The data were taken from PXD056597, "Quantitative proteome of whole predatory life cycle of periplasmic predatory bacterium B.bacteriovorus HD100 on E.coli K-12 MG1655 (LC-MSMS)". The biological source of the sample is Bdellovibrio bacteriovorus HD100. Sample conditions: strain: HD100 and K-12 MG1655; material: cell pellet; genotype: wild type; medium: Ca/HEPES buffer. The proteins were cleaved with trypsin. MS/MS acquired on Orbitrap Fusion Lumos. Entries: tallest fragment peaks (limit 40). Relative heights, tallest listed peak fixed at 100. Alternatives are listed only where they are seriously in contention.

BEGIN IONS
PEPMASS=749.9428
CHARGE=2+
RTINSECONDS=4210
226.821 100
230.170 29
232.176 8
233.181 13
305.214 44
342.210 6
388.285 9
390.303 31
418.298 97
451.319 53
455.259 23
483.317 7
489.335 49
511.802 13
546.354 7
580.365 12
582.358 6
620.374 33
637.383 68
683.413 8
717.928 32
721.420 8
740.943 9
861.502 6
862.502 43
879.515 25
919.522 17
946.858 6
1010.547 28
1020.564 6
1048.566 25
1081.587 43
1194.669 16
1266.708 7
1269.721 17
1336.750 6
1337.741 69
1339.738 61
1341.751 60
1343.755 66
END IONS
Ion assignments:
* 451.319 = y(1)
* 580.365 = y(2)
* 637.383 = y(3)
* 879.515 = y(5)
* 1010.547 = y(6)
* 1081.587 = y(7)
* 418.298 = b(1)
* 489.335 = b(2)
* 620.374 = b(3)
* 862.502 = b(5)
* 919.522 = b(6)
* 1048.566 = b(7)
* 861.502 = y(5)-H2O
* 390.303 = a(1)
* 1020.564 = a(7)
* 740.943 = p-H2O(2+)
* 305.214 = cleaved tag
Peptide call: (+304.21)-LAMELGEK(+304.21)
Estimated probability: 99%
Modifications: a TMTpro tag on the N-terminus and a TMTpro tag on K8; Theoretical neutral mass: 1497.8722 Da; Error: -0.8 ppm; Intensity explained: 51%; Bond coverage: 6 of 7; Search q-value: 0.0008; Measured neutral mass: 1497.871 Da; Order not shown by the fragments: E4-L5